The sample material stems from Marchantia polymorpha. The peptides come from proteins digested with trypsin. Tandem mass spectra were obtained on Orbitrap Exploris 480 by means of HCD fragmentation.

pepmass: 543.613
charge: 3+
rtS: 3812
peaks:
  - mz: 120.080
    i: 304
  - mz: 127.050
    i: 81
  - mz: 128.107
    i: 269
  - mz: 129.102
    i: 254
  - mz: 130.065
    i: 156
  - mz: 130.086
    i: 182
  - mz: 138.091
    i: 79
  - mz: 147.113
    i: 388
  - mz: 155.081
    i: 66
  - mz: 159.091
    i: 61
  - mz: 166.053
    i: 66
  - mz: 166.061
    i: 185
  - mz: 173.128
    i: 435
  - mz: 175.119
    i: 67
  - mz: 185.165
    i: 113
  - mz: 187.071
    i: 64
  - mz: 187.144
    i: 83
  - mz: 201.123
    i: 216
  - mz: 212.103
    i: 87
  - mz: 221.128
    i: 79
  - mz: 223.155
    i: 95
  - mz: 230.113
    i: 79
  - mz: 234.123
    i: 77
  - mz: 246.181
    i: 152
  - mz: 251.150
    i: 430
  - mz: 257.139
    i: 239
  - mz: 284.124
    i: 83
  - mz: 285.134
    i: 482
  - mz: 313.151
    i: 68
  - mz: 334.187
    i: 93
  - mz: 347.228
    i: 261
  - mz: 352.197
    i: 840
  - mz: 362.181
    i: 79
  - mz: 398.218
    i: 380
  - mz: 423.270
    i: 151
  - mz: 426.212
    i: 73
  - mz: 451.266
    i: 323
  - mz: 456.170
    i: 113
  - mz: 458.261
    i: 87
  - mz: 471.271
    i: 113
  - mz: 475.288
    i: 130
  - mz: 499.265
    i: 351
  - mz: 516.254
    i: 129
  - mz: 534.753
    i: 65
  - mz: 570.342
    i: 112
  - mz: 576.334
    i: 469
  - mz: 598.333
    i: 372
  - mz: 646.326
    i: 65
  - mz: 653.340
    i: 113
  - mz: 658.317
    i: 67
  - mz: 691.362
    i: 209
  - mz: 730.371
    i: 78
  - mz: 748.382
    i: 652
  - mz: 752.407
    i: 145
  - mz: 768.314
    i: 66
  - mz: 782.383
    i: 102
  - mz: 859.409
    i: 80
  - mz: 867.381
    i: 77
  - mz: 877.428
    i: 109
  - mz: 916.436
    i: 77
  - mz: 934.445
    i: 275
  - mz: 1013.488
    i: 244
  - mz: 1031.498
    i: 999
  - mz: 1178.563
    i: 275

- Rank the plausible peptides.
  VTIHFPGEGDTQTVK
Assignment confidence: 99%

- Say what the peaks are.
  immonium F (120.080) | y1-H2O (129.102) | y1-NH3 (130.086) | y1 (147.113) | internal PG (155.081) | a2 (173.128) | internal GE (187.071) | b2 (201.123) | internal TQ-H2O (212.103) | internal IH-CO (223.155) | internal TQ (230.113) | y2 (246.181) | internal IH (251.150) | internal HF-CO (257.139) | internal PGE (284.124) | internal HF (285.134) | internal TIH-H2O (334.187) | y3 (347.228) | internal TIH (352.197) | internal IHF (398.218) | a4 (423.270) | b4 (451.266) | internal PGEGD (456.170) | y4-NH3 (458.261) | y4 (475.288) | internal TIHF (499.265) | y10(2+) (516.254) | a5 (570.342) | y5 (576.334) | b5 (598.333) | y12(2+) (658.317) | y6 (691.362) | y7-H2O (730.371) | y7 (748.382) | b7 (752.407) | y8-H2O (859.409) | y8 (877.428) | y9-H2O (916.436) | y9 (934.445) | y10-H2O (1013.488) | y10 (1031.498) | y11 (1178.563)

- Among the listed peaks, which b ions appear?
  b2, b4, b5 and b7.

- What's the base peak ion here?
  m/z 1031.498 is labelled y10, which refers to the last 10 residues (PGEGDTQTVK), charge 1+.

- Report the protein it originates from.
  Agenet domain-containing protein (AXG93_3893s1370, A0A176WAB5), residues 803 to 817 (not unique: other genes encoding it, 1).

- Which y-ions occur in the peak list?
  y1, y2, y3, y4, y5, y6, y7, y8, y9, y10, y11 and y12.